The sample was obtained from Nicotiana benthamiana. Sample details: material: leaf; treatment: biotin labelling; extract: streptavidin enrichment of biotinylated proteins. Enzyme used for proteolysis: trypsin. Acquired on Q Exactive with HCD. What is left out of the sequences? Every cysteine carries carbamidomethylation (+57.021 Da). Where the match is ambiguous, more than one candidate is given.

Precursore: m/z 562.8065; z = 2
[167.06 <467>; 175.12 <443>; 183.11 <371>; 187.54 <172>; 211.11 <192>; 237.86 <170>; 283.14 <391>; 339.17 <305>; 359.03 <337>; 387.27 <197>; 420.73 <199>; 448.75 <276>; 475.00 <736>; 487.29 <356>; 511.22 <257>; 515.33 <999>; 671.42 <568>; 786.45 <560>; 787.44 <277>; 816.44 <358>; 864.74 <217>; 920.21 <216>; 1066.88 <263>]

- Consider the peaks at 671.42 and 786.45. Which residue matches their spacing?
  Gap: 115.03 | Match: aspartate (D) | Residue mass: 115.03

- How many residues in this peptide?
  Residues: 10.

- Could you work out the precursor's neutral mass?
  1123.598 Da, which is the difference m/z − 1.00728 multiplied by 2.

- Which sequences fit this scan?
  (pyro)-QVQDGVQVIR
Match probability: 99%

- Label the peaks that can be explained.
  y1 175.12
a2 183.11
b2 211.11
b3 339.17
y3 387.27
y8-H2O^2 448.75
b5 511.22
y4 515.33
y6 671.42
y7 786.45

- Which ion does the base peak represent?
  m/z 515.33 is labelled y4, which refers to the last 4 residues (QVIR), charge 1+.

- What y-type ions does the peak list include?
  y1, y3, y4, y6 and y7.

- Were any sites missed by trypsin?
  Missed cleavages: none.

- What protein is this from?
  Pollen-specific leucine-rich repeat extensin-like protein 2 (LOC104230891, A0A1U7X6K0, Nicotiana sylvestris), residues 179 to 188; number of other genes with the same peptide: 2.